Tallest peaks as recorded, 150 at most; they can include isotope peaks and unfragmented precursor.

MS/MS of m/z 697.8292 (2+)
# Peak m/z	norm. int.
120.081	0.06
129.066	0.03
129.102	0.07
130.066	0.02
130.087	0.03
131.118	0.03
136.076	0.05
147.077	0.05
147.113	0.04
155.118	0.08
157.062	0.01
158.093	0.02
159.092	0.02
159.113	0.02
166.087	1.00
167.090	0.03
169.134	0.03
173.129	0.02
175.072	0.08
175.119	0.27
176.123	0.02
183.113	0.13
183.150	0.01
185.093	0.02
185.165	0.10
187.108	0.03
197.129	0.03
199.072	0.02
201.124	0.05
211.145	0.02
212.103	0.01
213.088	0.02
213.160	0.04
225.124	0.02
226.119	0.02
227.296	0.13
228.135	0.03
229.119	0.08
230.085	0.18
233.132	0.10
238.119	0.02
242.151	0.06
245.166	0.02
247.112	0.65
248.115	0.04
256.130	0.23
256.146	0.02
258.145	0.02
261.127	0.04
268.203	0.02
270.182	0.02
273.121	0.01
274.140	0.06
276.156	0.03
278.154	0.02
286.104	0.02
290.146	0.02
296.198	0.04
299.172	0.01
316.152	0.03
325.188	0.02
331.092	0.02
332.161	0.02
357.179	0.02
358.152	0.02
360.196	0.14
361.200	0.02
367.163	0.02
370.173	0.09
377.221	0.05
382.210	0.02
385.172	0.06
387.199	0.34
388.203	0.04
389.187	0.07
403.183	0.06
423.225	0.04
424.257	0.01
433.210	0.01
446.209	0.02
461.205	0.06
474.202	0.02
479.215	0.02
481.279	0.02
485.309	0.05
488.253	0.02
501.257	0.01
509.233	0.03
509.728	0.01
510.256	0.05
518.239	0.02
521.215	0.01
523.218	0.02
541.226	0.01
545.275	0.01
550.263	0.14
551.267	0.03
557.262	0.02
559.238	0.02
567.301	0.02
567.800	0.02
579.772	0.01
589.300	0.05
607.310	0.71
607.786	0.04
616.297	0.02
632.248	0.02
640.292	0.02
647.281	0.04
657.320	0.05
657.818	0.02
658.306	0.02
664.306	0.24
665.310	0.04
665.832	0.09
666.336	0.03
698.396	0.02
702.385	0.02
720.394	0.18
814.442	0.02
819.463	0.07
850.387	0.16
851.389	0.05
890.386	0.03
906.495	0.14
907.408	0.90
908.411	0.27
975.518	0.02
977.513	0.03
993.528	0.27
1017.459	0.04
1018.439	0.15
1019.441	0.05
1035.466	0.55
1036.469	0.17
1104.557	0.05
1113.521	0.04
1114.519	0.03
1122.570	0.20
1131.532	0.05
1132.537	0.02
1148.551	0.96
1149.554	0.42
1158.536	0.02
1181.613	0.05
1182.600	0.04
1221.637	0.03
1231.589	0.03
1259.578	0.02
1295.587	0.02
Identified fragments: 175.119 (y1), 290.146 (y2), 387.199 (y3), 550.263 (y4), 664.306 (y5), 850.387 (y6), 907.408 (y7), 1035.466 (y8), 518.239 (y8²⁺), 1148.551 (y9), 1295.587 (y10), 247.112 (b2), 360.196 (b3), 488.253 (b4), 545.275 (b5), 158.093 (y1-NH3), 273.121 (y2-NH3), 370.173 (y3-NH3), 647.281 (y5-NH3), 890.386 (y7-NH3), 1017.459 (y8-H2O), 1018.439 (y8-NH3), 509.233 (y8-H2O²⁺), 509.728 (y8-NH3²⁺), 1131.532 (y9-NH3), 1231.589 (y10-CH4SO), 183.113 (b2-CH4SO), 296.198 (b3-CH4SO), 424.257 (b4-CH4SO), 481.279 (b5-CH4SO), 665.832 (precursor-CH4SO²⁺), 185.093 (internal PD-CO), 213.088 (internal PD), 233.132 (internal M(ox)L-CO), 242.151 (internal LQ), 261.127 (internal M(ox)L), 299.172 (internal LQG), 358.152 (internal GWN), 389.187 (internal M(ox)LQ), 446.209 (internal M(ox)LQG), 521.215 (internal GWNY), 136.076 (imm Y), 159.092 (imm W), 176.123 (y1+i), 248.115 (b2+i), 361.200 (b3+i), 388.203 (y3+i), 551.267 (y4+i), 665.310 (y5+i), 666.336 (precursor-CH4SO²⁺+i), 851.389 (y6+i), 908.411 (y7+i), 1019.441 (y8-NH3+i), 1036.469 (y8+i), 1132.537 (y9-NH3+i), 1149.554 (y9+i)
Best match: VM(ox)LQGWNYPDR
Chance of being right: 99%
Close rivals: none found
Modified residues: oxidation on M2
Elemental formula: C62H91N17O18S
Precursor mass error: -0.7 ppm
Matched intensity: 54%
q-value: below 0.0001
Neutral mass: 1393.644 Da

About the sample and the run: Sample source (organism): Arabidopsis thaliana. Sample details: strain: Col-0; material: seedlings, 7-day-old; extract: streptavidin pull-down of biotinylated proteins, on-bead trypsin digest. The proteins had been digested by trypsin. Spectra from Orbitrap Exploris 480, fragmentation method HCD.